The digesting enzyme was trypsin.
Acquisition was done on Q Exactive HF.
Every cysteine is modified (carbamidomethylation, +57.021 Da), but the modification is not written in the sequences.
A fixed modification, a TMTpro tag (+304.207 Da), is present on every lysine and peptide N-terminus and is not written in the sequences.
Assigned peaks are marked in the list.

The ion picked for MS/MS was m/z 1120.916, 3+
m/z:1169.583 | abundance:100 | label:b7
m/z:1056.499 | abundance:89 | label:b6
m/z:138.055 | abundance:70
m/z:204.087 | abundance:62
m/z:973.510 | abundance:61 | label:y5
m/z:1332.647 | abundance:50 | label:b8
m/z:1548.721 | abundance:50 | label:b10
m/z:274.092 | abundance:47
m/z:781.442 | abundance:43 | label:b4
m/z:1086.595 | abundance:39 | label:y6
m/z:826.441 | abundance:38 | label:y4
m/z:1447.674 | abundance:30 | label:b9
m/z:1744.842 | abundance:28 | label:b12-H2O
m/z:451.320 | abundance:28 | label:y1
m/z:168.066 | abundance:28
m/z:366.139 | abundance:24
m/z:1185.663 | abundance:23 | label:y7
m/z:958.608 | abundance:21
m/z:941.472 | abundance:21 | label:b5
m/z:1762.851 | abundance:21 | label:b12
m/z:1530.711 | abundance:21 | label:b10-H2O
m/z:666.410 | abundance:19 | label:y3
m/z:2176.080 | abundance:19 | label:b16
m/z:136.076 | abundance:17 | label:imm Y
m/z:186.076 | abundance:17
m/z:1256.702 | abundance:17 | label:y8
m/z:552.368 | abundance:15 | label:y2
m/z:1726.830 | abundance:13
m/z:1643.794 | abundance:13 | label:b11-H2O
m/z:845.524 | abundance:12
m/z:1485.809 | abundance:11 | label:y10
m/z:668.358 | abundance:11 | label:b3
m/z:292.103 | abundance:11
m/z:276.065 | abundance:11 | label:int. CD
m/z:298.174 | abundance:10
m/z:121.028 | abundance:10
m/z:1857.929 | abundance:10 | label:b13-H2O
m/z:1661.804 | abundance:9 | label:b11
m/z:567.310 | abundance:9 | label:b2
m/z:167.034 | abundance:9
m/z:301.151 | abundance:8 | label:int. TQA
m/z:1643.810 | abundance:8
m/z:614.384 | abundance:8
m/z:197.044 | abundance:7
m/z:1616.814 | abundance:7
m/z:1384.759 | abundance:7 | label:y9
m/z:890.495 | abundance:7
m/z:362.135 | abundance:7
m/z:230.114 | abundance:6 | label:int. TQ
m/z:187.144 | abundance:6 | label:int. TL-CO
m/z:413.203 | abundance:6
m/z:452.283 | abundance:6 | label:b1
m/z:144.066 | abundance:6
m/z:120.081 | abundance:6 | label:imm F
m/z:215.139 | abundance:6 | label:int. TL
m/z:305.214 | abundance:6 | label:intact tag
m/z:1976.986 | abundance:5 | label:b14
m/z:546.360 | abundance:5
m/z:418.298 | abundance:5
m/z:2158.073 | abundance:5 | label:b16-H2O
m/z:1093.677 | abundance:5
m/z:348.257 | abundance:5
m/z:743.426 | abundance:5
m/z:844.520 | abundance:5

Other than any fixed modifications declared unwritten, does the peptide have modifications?
Negative.

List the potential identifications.
- FDTLCDLYDTLTITQAVIFCNTK [very high, 99%]

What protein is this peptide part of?
Eukaryotic initiation factor 4A-III (Eif4a3, Q3B8Q2), residues 265 to 287.

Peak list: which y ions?
y1, y2, y3, y4, y5, y6, y7, y8, y9 and y10.

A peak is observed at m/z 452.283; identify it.
You are looking at b1 at m/z 452.283, which corresponds to the first residue (F), charge 1+.

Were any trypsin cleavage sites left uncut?
No missed sites.